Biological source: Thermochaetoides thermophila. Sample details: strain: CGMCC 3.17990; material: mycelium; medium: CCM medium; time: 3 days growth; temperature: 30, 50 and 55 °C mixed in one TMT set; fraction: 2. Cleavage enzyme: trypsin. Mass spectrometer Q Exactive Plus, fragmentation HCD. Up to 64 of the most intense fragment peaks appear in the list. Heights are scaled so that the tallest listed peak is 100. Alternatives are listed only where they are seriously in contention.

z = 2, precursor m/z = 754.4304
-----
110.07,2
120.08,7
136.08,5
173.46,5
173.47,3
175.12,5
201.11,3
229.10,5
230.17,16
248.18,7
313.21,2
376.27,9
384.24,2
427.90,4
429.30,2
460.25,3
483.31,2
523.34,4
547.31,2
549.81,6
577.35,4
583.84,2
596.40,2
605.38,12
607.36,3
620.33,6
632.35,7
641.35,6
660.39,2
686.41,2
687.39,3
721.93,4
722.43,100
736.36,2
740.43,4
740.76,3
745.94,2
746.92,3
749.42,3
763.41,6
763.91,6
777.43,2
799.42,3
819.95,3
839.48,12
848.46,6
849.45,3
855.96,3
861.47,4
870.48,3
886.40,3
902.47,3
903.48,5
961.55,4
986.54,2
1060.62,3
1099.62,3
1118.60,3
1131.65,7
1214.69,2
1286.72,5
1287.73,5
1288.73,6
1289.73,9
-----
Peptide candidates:
1. [TMT6plex]-M[Oxidation]AVLAGDFLLGR, probability 90%
PTMs: a TMT 6/10/11-plex tag on the N-terminus and oxidation on M1
Backbone bonds with an ion: 7 of 11
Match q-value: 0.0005
From protein: Hexaprenyl pyrophosphate synthetase-like protein (CTHT_0016730, G0S2C3)
Organism: Chaetomium thermophilum
Measured neutral mass: 1506.846 Da
Stretches of unproven order: G6-D7, F8-G11
Peak labels: 722.43 [parent-64^2+] | 230.17 [whole tag] | 605.38 [y5] | 839.48 [b7-64] | 120.08 [imm(F)] | 1131.65 [y11] | 848.46 [y8] | 903.48 [b7] | 175.12 [y1] | 961.55 [y9] | 1060.62 [y10] | 483.31 [b3-64] | 547.31 [b3] | 384.24 [b2-64] | 596.40 [b4-64] | 777.43 [y7] | 660.39 [b4] | 986.54 [b8-64]